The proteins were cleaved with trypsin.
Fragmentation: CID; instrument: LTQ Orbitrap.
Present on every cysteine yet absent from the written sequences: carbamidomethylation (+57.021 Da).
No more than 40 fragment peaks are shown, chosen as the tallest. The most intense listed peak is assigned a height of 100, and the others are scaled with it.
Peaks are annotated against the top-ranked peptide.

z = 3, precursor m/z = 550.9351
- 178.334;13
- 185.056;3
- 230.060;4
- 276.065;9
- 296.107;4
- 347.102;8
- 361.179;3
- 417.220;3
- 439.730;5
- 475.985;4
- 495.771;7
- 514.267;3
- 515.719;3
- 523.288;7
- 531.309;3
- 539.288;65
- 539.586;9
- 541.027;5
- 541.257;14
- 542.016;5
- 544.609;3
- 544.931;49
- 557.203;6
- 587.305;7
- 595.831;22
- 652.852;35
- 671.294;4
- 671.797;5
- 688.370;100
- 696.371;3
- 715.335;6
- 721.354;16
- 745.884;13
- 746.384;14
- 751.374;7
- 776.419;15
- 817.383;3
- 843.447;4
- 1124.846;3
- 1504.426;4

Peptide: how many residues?
Peptide length = 14 residues.

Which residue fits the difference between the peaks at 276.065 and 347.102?
Delta = 71.037; match: alanine (A) (residue mass 71.037).

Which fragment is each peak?
721.354: y6 | 361.179: y6^2 | 495.771: y8^2 | 539.288: y9^2 | 595.831: y10^2 | 652.852: y11^2 | 688.370: y12^2 | 745.884: y13^2 | 276.065: b2 | 347.102: b3 | 557.203: b5-NH3 | 544.931: p-H2O^3 | 746.384: y13^2 iso1

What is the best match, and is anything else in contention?
CDANISLRPYGQEK
Match probability: 0.99

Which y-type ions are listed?
y6, y8, y9, y10, y11, y12 and y13.

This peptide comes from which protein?
Aspartyl/glutamyl-tRNA(Asn/Gln) amidotransferase subunit B (gatB, Q9RF06), residues 191 to 204.